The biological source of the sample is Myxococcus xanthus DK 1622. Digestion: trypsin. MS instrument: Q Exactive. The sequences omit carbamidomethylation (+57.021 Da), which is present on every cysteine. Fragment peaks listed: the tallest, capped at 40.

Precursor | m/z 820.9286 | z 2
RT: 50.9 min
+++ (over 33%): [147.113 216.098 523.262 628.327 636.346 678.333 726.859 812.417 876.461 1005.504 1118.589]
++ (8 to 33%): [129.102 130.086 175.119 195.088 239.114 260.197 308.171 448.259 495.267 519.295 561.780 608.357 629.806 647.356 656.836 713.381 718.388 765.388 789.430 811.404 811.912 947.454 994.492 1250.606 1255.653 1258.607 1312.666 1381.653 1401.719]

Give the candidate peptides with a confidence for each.
TNLGHLESAAGAAGMIK, 99%

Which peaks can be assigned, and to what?
y11 = 1005.504 | y12 = 1118.589 | b5 = 523.262 | b2 = 216.098 | y13(2+) = 628.327 | y10 = 876.461 | y1 = 147.113 | b6 = 636.346 | p-17(2+) = 812.417 | a5 = 495.267 | y2 = 260.197 | y1-18 = 129.102 | p-18(2+) = 811.912 | y14 = 1312.666 | b7 = 765.388 | b14 = 1250.606 | y15(2+) = 713.381 | y4 = 448.259 | internal GH = 195.088 | y7 = 647.356 | y8 = 718.388 | y1-17 = 130.086 | y14(2+) = 656.836 | b15 = 1381.653 | y5 = 519.295 | y9 = 789.430 | b12(2+) = 561.780 | internal LGH = 308.171 | b10 = 994.492 | y13 = 1255.653

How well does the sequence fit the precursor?
The theoretical value, m/z 820.9249, yields a relative error of +4.5 ppm.

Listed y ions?
y1, y2, y4, y5, y7, y8, y9, y10, y11, y12, y13, y14 and y15.

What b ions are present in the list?
b2, b5, b6, b7, b10, b12, b14 and b15.